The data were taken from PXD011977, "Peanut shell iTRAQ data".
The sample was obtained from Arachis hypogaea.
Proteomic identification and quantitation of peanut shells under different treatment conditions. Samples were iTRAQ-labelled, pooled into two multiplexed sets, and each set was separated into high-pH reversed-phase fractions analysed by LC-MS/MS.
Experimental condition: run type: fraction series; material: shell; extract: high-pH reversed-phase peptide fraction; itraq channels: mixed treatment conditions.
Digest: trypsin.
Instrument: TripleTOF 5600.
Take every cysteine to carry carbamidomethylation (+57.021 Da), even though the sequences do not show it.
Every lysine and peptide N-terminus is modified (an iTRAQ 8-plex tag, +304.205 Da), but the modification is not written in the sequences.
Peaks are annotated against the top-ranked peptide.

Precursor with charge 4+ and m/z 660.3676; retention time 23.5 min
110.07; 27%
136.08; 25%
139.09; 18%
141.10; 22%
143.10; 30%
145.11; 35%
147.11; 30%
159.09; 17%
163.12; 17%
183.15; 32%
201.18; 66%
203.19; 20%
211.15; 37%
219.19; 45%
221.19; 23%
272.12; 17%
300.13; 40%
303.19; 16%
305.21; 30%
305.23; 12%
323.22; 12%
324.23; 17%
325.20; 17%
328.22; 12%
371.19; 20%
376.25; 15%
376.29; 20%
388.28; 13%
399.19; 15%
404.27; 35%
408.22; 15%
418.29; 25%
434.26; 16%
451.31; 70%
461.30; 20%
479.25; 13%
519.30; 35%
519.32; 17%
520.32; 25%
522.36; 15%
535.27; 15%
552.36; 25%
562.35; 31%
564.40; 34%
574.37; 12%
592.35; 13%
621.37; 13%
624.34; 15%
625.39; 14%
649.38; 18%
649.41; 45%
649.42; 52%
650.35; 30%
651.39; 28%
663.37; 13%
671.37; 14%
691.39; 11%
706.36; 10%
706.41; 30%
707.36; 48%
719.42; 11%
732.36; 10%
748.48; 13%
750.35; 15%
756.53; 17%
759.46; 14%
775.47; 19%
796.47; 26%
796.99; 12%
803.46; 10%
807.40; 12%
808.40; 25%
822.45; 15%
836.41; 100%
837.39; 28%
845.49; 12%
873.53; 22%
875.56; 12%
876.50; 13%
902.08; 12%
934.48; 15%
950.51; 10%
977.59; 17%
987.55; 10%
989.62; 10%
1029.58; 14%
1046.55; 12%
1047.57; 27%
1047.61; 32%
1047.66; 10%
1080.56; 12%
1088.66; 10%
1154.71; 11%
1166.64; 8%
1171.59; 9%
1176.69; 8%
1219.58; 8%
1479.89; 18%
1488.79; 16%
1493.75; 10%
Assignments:
mz,ion
451.31,y1
552.36,y2
649.42,y3
325.20,y3^2
748.48,y4
950.51,y6
1047.61,y7
1479.89,y8
796.99,y9^2
902.08,y11^2
404.27,b1
519.30,b2
650.35,b3
707.36,b4
836.41,b5
1046.55,b7
796.47,b9^2
845.49,y5-H2O
1029.58,y7-H2O
376.29,a1
324.23,int PIL
399.19,int PSDV
756.53,int PILK
305.21,whole tag
Candidate sequences:
* VDMGEPILKPSDVPTK	99%
Modifications: only the fixed ones; Formula: C97[13C]21H200N27[15N]3O34S; Theoretical neutral mass: 2637.5180 Da; Precursor mass error: -29.0 ppm; Share of listed intensity explained: 32%; Backbone bonds with an ion: 13 of 15; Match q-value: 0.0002; Order taken from the database: P6-I7, S11-D12